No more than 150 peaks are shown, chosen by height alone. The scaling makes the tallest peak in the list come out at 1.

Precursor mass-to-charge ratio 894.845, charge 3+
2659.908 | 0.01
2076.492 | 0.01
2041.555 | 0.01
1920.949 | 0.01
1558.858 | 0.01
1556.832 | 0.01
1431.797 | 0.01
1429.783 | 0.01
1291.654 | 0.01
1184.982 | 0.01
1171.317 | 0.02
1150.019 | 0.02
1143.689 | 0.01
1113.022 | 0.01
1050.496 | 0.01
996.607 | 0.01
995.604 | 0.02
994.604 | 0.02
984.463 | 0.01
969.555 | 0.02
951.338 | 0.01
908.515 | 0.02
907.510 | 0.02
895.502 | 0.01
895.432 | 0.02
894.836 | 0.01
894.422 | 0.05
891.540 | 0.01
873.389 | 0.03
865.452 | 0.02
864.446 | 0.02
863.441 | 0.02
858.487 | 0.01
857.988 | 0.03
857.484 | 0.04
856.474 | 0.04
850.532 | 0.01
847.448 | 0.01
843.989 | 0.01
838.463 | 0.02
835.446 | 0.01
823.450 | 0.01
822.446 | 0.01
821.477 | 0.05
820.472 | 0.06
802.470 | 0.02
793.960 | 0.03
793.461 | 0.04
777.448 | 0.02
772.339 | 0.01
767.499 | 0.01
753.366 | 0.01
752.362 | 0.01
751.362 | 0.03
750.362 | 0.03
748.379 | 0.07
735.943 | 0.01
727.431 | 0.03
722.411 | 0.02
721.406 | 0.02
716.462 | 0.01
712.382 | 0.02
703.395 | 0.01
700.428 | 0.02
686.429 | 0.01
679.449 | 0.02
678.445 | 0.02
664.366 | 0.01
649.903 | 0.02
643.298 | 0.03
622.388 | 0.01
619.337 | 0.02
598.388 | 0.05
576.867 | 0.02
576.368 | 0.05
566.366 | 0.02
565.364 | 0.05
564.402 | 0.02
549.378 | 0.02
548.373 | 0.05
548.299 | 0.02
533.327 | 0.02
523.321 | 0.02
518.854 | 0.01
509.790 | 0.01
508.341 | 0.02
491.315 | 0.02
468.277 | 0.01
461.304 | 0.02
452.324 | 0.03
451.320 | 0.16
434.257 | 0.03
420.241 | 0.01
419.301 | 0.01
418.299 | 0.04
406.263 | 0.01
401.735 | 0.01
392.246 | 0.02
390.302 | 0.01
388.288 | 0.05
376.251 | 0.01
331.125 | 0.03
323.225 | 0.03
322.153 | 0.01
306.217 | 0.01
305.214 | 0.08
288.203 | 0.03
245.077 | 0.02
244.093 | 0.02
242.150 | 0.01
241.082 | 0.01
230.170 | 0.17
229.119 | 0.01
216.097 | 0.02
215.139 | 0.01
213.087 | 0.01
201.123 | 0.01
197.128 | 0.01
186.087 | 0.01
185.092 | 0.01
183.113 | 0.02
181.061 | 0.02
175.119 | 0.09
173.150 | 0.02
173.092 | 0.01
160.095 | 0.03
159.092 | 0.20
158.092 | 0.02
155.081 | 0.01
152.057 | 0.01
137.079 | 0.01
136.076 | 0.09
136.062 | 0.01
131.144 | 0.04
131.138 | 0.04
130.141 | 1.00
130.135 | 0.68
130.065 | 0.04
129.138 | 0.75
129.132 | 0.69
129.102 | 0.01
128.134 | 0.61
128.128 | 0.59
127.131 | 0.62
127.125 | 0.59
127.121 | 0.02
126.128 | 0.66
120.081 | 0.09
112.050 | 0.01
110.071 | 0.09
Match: [TMTpro]-SVK[TMTpro]IDFTADQIEEFK[TMTpro]
Match confidence: 99%
Calculated mass: 2681.5098 Da | Explained intensity: 73% | Backbone bonds with an ion: 13 of 14 | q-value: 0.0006 | Measured neutral mass: 2681.513 Da
Peak identities: y1 +K[TMTpro] 451.320; y2 +F 598.388; y3 +E 727.431; y4 +E 856.474; y5 +I 969.555; b1 +[TMTpro]-S 392.246; b2 +V 491.315; b4++ +K[TMTpro]I 518.854; b5++ +D 576.368; b6++ +F 649.903; b7++ +T 700.428; b8++ +A 735.943; b9++ +D 793.461; b10++ +Q 857.484; y4-H2O 838.463; imm. F 120.081; tag ion 305.214; tag reporter 126.128; tag reporter 127.121; tag reporter 127.125; tag reporter 127.131; tag reporter 128.128; tag reporter 128.134; tag reporter 129.132; tag reporter 129.138; tag reporter 130.135; tag reporter 130.141; tag reporter 131.138; tag reporter 131.144; tag ion M+1 306.217; y1 M+1 452.324; b5++ M+1 576.867; b9++ M+1 793.960; b10++ M+1 857.988; b10++ M+2 858.487

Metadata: The specimen is from Homo sapiens. The study asks how a gain-of-function mutation in the ubiquitin ligase adaptor KLHL24 causes heart failure. It compares patient-derived induced pluripotent stem cell cardiomyocytes carrying the mutation with gene-repaired isogenic controls by TMT proteomics, and patient left ventricle tissue with control tissue by label-free proteomics. Cleaved with trypsin. The instrument was Orbitrap Exploris 480, and the fragmentation method was HCD.